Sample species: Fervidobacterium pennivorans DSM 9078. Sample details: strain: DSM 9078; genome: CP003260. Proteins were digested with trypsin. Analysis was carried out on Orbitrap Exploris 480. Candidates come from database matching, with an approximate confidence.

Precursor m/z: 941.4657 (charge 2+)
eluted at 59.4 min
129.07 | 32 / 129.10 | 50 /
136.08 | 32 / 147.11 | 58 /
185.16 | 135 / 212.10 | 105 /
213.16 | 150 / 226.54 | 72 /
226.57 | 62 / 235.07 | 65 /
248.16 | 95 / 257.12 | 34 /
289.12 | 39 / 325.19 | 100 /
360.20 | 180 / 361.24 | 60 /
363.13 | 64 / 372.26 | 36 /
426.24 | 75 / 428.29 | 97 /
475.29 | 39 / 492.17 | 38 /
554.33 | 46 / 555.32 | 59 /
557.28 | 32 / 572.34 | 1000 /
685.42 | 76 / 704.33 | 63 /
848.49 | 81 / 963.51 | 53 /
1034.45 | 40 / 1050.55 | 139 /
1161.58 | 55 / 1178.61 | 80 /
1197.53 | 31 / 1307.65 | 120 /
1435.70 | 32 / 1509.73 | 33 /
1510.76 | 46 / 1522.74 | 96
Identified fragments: y1 +K at 147.11 | y2 +T at 248.16 | y3 +L at 361.24 | y4 +N at 475.29 | y5 +P at 572.34 | y6 +I at 685.42 | y7 +Y at 848.49 | y8 +D at 963.51 | y9 +S at 1050.55 | y10 +Q at 1178.61 | y11 +E at 1307.65 | y12 +Q at 1435.70 | y13 +S at 1522.74 | b2 +VI at 213.16 | b3 +M[+15.9949] at 360.20 | b6 +SQE at 704.33 | b9 +QSD at 1034.45 | y1-H2O at 129.10 | y5-H2O at 554.33 | y5-NH3 at 555.32 | y10-NH3 at 1161.58 | b5-H2O at 557.28 | a2 at 185.16 | int. PN at 212.10 | int. M[+15.9949]S at 235.07 | int. IPN at 325.19 | int. M[+15.9949]SQ at 363.13 | int. PNLT at 426.24 | int. M[+15.9949]SQE at 492.17 | imm(Y) at 136.08
Top hit: VIM[+15.9949]SQEQSDYIPNLTK, 99%
Mods: oxidation on M3; Chemical formula: C81H132N20O29S; Intensity explained: 87%; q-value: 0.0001; Protein: ABC-type transport system, periplasmic component/surface lipoprotein (Ferpe_0004, H9U9H4); Organism: Fervidobacterium pennivorans; Neutral mass: 1880.917 Da